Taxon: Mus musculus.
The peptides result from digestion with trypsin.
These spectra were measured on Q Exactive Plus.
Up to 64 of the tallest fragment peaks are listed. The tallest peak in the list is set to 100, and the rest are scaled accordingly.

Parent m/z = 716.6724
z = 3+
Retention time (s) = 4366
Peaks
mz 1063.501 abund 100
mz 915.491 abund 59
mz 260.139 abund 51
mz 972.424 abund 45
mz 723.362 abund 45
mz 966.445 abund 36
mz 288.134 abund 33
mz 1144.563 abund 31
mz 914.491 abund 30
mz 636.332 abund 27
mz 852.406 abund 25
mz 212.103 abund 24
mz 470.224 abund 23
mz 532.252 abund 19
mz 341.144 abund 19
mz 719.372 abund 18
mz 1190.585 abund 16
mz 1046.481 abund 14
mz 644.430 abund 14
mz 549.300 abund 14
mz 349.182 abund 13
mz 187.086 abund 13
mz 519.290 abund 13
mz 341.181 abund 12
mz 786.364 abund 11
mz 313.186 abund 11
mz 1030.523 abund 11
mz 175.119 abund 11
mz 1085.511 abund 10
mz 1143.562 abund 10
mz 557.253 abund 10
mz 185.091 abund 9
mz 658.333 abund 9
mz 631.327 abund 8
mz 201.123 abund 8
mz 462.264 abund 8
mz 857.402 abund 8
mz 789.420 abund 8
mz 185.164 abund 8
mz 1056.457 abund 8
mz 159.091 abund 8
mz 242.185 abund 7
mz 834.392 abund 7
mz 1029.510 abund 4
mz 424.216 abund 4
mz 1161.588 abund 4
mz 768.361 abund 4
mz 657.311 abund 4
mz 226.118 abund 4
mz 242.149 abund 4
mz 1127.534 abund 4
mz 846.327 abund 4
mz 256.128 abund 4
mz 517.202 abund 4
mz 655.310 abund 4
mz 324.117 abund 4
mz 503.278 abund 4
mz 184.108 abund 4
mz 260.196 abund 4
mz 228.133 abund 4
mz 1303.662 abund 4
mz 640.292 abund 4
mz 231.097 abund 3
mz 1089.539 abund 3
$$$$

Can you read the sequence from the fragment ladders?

The 3+ precursor ion, m/z 716.6724, has neutral mass 2146.995 Da.

y ladder, read from the C-terminal end, beginning with water plus a proton (19.018):
y1 175.119: +156.101 = R
y3 349.182: +174.063 = a mass that would fit S + S
y4 462.264: +113.082 = L/I
y5 549.300: +87.036 = S
y6 636.332: +87.032 = S
y7 723.362: +87.030 = S
y8 852.406: +129.044 = E
y9 966.445: +114.039 = N
y10 1063.501: +97.056 = P
Subtracting the last y ion from MH+: 1084.50 = an unassigned stretch

b ladder, read from the N-terminal end, beginning with a proton (1.007):
b2 185.091: +184.084 = maybe P + S; order not shown
b? 341.181: +156.090 = maybe R, or G + V; order not shown
b? 470.224: +129.043 = E
b? 557.253: +87.029 = S
b? 786.364: +229.111 = maybe Q + T; order not shown
b? 857.402: +71.038 = A
b? 972.424: +115.022 = D
b? 1085.511: +113.087 = L/I

Sequence with mass gaps: <184.084><156.090>ES<229.111>ADLPNESSSL<174.063>R. L stands for leucine or isoleucine, which have the same mass.

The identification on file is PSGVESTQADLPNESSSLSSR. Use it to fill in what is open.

184.084 Da is PS, whose residues add up to 184.085.
156.090 Da is GV, whose residues add up to 156.090.
229.111 Da is TQ, whose residues add up to 229.106.
174.063 Da is SS, whose residues add up to 174.064.
The peptide's calculated mass is 2146.998 Da.

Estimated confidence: very strong
Peaks accounted for:
1063.501: y10
972.424: b10
723.362: y7
966.445: y9
636.332: y6
852.406: y8
212.103: int(PN)
470.224: b5
532.252: y10++
341.144: int(PNE)
1046.481: y10-NH3
549.300: y5
349.182: y3
341.181: b4
786.364: b8
313.186: a4
175.119: y1
1085.511: b11
557.253: b6
185.091: b2
201.123: int(SL)
462.264: y4
857.402: b9
834.392: y8-H2O
768.361: b8-H2O
655.310: y19+++
184.108: int(PN-CO)
640.292: b7-H2O